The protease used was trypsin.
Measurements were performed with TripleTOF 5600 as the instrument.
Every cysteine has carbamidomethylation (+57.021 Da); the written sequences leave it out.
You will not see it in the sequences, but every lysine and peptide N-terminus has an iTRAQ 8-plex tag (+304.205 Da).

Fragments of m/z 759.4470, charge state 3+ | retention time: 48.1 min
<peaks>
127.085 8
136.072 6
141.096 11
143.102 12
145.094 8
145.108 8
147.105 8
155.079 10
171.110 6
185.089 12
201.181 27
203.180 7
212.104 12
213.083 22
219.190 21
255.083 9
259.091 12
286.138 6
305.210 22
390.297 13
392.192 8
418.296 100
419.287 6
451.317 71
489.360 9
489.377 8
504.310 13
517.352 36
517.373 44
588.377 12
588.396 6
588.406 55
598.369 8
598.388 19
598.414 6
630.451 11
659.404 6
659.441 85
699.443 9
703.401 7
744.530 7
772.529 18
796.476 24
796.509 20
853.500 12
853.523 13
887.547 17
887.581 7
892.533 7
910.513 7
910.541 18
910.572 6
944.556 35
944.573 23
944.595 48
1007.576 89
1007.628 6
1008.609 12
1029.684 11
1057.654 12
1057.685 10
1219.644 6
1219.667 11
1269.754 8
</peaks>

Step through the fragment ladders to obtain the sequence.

The precursor's neutral mass is 2275.319 Da, given m/z 759.4470 and charge 3+.

y series | from C-terminus | start H2O + H+ (19.018):
y1 451.317: +432.299 = K(+304.21)
y2 598.388: +147.071 = F
y3 699.443: +101.055 = T
y4 796.476: +97.033 = P
y5 853.500: +57.024 = G
y6 910.541: +57.041 = G
y7 1007.576: +97.035 = P
y9 1219.667: +212.091 = perhaps D + P (order unknown)
Beyond the last y ion, up to the whole peptide (MH+): 1056.66 = a gap of unknown composition

b fragments, read from the N-terminus, starting with one proton (1.007):
b1 418.296: +417.289 = L/I with the terminal +304.21
b2 517.373: +99.077 = V
b3 588.406: +71.033 = A
b4 659.441: +71.035 = A
b5 772.529: +113.088 = L/I
b6 887.547: +115.018 = D
b7 944.573: +57.026 = G
b8 1057.654: +113.081 = L/I

Putting the steps together: LVAALDGL{212.091}PGGPTFK. This is not a full sequence. Read L as L or I.

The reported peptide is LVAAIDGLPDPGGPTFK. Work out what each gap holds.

212.091 Da is PD, whose residues add up to 212.080.
Peptide mass: 2275.304 Da (calculated).

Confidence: almost certain
Peak annotations: 418.296 (b_1), 1007.576 (y_7), 659.441 (b_4), 451.317 (y_1), 588.406 (b_3), 517.373 (b_2), 796.476 (y_4), 944.573 (b_7), 598.388 (y_2), 772.529 (b_5), 910.541 (y_6), 887.547 (b_6), 390.297 (a_1), 212.104 (int PGG), 1057.654 (b_8), 853.500 (y_5), 1219.667 (y_9), 699.443 (y_3), 489.377 (a_2), 1269.754 (b_10), 744.530 (a_5), 892.533 (y_6-H2O), 286.138 (int IDG)